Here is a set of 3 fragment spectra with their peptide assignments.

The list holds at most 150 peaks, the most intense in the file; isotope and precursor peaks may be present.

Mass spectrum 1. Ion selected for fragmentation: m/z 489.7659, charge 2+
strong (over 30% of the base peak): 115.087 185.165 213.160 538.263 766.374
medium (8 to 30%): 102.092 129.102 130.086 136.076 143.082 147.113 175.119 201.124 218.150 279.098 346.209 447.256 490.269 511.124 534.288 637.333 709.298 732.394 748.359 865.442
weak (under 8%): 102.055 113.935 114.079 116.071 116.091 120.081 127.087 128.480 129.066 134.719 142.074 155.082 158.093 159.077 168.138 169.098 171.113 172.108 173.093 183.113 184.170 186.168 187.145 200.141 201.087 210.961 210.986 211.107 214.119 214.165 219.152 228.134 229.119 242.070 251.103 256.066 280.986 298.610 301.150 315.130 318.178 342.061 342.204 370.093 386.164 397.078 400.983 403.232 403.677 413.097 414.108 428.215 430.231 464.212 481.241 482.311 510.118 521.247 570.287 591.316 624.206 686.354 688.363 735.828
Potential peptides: {"LVEVGYE(+14.02)R": 0.90}
Species: Bacillus subtilis; Residues whose order the peaks leave open: none
Peak annotations: y(1) 175.119 | y(2) 318.178 | y(3) 481.241 | y(4) 538.263 | y(5) 637.333 | y(6) 766.374 | y(7) 865.442 | b(2) 213.160 | b(3) 342.204 | y(1)-NH3 158.093 | y(2)-NH3 301.150 | y(3)-NH3 464.212 | y(6)-H2O 748.359 | a(2) 185.165 | internal-VE-CO 201.124 | internal-VE-H2O 211.107 | internal-VE 229.119 | imm(E) 102.055 | imm(Y) 136.076 | a(2)+i 186.168 | b(2)+i 214.165

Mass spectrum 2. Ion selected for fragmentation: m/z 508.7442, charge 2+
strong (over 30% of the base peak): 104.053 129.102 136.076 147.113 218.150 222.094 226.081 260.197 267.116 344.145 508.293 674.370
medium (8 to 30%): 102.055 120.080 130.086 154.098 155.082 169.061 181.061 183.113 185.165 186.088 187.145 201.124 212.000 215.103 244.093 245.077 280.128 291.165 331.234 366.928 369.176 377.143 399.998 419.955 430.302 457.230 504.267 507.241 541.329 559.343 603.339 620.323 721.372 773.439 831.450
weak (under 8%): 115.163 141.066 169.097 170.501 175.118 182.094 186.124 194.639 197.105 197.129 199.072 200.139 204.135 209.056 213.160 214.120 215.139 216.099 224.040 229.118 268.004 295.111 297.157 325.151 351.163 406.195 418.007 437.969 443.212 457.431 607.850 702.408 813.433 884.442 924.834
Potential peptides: {"MYTLTDSGK with an M+1 precursor": 0.99}
Species: Bacillus subtilis; Residues whose order the peaks leave open: L4-T5
Peak annotations: y(1) 147.113 | y(2) 204.135 | y(3) 291.165 | y(4) 406.195 | y(6) 620.323 | y(7) 721.372 | y(8) 884.442 | b(2) 295.111 | y(1)-H2O 129.102 | y(1)-NH3 130.086 | y(2)-H2O 186.124 | a(2) 267.116 | imm(M) 104.053 | imm(Y) 136.076

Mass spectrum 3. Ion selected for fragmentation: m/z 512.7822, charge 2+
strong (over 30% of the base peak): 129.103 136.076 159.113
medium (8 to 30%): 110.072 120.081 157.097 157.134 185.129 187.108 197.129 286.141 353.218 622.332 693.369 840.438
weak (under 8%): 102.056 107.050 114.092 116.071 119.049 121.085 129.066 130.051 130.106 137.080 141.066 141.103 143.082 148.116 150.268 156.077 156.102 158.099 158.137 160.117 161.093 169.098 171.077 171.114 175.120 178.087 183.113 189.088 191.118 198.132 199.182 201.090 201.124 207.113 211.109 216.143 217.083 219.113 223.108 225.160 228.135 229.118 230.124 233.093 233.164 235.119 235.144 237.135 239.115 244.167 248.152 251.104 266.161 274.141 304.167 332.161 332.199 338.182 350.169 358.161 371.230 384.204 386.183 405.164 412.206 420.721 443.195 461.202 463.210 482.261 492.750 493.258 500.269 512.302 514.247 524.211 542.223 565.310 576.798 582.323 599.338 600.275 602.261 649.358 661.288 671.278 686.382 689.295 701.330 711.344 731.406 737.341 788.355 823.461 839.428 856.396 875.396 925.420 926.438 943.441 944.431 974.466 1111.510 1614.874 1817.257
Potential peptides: {"ALFAGNLYR": 0.95}
Species: Bacillus subtilis; Residues whose order the peaks leave open: A1-L2, N6-L7
Peak annotations: y(1) 175.120 | y(2) 338.182 | y(4) 565.310 | y(5) 622.332 | y(6) 693.369 | y(7) 840.438 | y(7)²⁺ 420.721 | b(2) 185.129 | b(3) 332.199 | y(7)-NH3²⁺ 412.206 | a(2) 157.134 | internal-AG 129.066 | internal-FA-CO 191.118 | internal-FA 219.113 | internal-NL 228.135 | imm(F) 120.081 | imm(Y) 136.076 | imm(F)+i 121.085 | imm(Y)+i 137.080 | a(2)+i 158.137

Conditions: Derived from Bacillus subtilis subsp. subtilis str. 168. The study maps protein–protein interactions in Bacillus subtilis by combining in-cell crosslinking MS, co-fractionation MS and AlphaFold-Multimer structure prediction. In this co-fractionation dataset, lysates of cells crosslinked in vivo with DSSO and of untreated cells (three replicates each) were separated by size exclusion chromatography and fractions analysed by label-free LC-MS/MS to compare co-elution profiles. Sample details: strain: 168. The digest was prepared with trypsin. Measured on Q Exactive.